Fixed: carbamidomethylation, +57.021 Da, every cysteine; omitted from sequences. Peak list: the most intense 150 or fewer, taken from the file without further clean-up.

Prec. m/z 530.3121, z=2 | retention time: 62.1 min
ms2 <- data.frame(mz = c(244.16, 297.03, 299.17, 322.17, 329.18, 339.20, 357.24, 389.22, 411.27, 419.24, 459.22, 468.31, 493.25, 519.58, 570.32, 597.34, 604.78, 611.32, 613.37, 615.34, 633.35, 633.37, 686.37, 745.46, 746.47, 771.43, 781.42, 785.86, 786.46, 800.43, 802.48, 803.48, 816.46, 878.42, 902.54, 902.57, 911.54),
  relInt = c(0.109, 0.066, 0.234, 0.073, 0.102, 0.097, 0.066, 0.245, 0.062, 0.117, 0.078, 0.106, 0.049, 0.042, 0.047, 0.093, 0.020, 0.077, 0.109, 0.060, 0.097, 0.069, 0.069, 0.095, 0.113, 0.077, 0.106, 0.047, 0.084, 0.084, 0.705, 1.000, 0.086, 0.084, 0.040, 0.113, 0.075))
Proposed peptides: {"ASVGLQFIPK": "90%"}
Modified residues: none
Chemical formula: C50H82N12O13
Intensity explained: 32%
Backbone bonds with an ion: 4 of 9
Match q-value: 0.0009
Protein: Aspartate kinase (SAMN05444388_105322, A0A1M5PCB8)
Residues: 754-763
Species: Flavobacterium johnsoniae
Order not fixed by the main ion series: A1-V3, L5-F7, P9-K10
Interpreted peaks: 244.16 y2, 299.17 int GLQ, 357.24 y3, 389.22 int LQF, 745.46 y6, 802.48 y7, 816.46 b8

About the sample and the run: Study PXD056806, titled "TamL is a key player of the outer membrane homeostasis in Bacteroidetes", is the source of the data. Sample source (organism): Flavobacterium johnsoniae. Sample conditions: medium: CYE medium. The digestion used trypsin. Instrument of acquisition: timsTOF Pro.